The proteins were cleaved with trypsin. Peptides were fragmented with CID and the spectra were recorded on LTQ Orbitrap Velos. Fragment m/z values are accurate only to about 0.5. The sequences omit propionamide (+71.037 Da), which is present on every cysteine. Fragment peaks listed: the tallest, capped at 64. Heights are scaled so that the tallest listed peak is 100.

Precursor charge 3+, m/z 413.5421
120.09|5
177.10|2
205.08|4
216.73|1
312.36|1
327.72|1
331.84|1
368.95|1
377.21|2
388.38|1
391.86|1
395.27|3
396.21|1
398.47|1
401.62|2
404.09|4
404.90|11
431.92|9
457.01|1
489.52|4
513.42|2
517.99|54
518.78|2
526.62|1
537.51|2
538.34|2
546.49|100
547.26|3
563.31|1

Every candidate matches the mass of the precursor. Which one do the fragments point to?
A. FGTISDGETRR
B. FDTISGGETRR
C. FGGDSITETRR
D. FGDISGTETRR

Select C (FGGDSITETRR). Matched b and y fragment ions: 5 for A, 3 for B, 9 for C and 7 for D.

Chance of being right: 0.99
Annotated peaks: a2 at 177.10 | b2 at 205.08 | b8-H2O++ at 395.27 | b8++ at 404.09 | y7++ at 431.92 | y8++ at 489.52 | y9++ at 517.99 | y10++ at 546.49